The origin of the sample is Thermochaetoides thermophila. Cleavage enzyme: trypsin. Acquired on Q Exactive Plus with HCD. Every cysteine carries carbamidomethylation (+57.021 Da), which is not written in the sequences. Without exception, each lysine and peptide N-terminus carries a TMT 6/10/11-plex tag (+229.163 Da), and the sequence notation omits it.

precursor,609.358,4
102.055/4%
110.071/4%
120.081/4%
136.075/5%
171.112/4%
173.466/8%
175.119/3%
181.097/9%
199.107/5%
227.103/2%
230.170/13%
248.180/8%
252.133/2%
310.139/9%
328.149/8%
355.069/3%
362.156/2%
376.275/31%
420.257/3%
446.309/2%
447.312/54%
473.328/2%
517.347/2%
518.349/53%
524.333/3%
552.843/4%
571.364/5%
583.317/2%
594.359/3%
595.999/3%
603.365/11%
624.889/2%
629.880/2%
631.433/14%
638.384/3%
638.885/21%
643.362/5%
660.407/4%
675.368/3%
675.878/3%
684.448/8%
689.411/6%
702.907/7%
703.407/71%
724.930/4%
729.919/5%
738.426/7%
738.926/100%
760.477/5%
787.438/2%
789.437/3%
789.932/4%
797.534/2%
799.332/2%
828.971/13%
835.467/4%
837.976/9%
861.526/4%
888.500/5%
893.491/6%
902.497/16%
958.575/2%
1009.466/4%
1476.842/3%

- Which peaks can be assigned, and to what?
  b10(2+) 738.926; b9(2+) 703.407; y2 447.312; y3 518.349; y1 376.275; b8(2+) 638.885; b13(2+) 902.497; y4 631.433; b12-18(2+) 828.971; intact tag 230.170; b7(2+) 603.365; int PT-18 181.097; b12(2+) 837.976; int PTE-18 310.139; int PTE 328.149; b13-18(2+) 893.491; y5 760.477; int PT 199.107; b10-18(2+) 729.919; imm F 120.081; y6 861.526; int PT-28 171.112; imm E 102.055; b6(2+) 552.843; b5(2+) 524.333; b10 1476.842; b7-18(2+) 594.359; y7 958.575; b8-18(2+) 629.880

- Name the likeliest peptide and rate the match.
  AKELFGTAEAPTELAAK
Estimated confidence: 0.99

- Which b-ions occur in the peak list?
  b5, b6, b7, b8, b9, b10, b12 and b13.

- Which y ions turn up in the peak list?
  y1, y2, y3, y4, y5, y6 and y7.

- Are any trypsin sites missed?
  Cleavage was missed after K2, for a total of 1.